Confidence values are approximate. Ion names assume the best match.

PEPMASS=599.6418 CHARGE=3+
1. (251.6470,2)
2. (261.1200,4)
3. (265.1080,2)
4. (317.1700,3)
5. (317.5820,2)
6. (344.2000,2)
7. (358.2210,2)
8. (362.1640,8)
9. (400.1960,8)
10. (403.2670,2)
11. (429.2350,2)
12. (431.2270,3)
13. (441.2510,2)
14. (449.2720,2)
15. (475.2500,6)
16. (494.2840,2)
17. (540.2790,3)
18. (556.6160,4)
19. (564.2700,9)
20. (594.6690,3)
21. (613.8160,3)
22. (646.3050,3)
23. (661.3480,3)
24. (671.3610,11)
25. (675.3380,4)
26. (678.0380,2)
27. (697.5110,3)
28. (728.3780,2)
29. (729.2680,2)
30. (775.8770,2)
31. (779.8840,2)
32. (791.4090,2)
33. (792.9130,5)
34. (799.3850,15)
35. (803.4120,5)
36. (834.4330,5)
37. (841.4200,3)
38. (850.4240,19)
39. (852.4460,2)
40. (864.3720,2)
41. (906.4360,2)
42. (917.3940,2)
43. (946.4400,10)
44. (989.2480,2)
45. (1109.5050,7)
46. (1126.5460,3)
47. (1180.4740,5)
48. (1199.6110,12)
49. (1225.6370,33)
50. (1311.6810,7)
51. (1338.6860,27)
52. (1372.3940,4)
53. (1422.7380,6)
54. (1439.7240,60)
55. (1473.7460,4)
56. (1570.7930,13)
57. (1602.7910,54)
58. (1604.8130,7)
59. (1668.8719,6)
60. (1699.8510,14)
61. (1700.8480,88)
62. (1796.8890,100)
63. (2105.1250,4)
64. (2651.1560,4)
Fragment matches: 1126.5460 y9 | 1338.6860 y11 | 1439.7240 y12 | 1602.7910 y13 | 1699.8510 y14 | 850.4240 y14²⁺ | 671.3610 b6 | 834.4330 b7 | 799.3850 y7-NH3 | 400.1960 y7-NH3²⁺ | 946.4400 y8-NH3 | 1109.5050 y9-NH3 | 661.3480 y11-NH3²⁺ | 1422.7380 y12-NH3 | 792.9130 y13-H2O²⁺ | 841.4200 y14-H2O²⁺ | 1796.8890 parent | 261.1200 int. PY | 475.2500 int. PYTI
Call: PPYTIVYFPVRGRCE (very strong, 99%)
Monoisotopic mass: 1795.9080 Da | Intensity explained: 57% | Bonds covered: 6 of 14 | Organism: Mus musculus | Observed mass: 1795.904 Da

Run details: The sample originates from Mus musculus. The peptides were analyzed without enzymatic digestion. These spectra were measured on timsTOF Pro.